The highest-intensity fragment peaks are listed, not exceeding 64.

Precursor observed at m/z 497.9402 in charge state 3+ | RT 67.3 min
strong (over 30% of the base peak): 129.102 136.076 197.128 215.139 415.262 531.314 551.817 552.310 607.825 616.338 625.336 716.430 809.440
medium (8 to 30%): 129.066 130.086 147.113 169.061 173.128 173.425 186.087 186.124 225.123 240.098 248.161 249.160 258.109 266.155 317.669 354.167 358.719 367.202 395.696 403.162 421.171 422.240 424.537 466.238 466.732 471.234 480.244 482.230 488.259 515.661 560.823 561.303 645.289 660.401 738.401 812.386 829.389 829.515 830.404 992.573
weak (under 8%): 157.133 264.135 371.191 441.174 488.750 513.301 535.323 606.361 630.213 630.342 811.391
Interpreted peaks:
- 147.113: y1
- 248.161: y2
- 531.314: y5
- 716.430: y7
- 358.719: y7²⁺
- 829.515: y8
- 415.262: y8²⁺
- 992.573: y9
- 560.823: y10²⁺
- 129.102: y1-H2O
- 130.086: y1-NH3
- 513.301: y5-H2O
- 551.817: y10-H2O²⁺
- 552.310: y10-NH3²⁺
- 616.338: y11-H2O²⁺
- 225.123: b2-H2O
- 354.167: b3-H2O
- 482.230: b4-H2O
- 645.289: b5-H2O
- 215.139: a2
- 186.124: int. GK
- 240.098: int. EQ-H2O
- 258.109: int. EQ
- 371.191: int. LEQ
- 403.162: int. EQY-H2O
- 421.171: int. EQY
- 136.076: immonium Y
ID: ELEQYIGKPSVTK (secure)
Modified residues: none | Molecular formula: C67H110N16O22 | Theoretical neutral mass: 1490.7981 Da | Mass error: +0.5 ppm | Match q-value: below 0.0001 | Species: [Clostridium] asparagiforme | Neutral mass: 1490.799 Da

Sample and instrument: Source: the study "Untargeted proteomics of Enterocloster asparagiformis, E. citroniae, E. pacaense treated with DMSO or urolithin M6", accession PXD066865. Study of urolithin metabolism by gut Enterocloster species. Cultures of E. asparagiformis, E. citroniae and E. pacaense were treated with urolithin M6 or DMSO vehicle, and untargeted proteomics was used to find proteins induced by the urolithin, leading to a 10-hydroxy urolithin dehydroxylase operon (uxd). Recorded for this sample: material: cell lysate; treatment: vehicle (DMSO); time: 4 h. Peptides were generated by digestion with trypsin. Acquisition instrument: Orbitrap Fusion.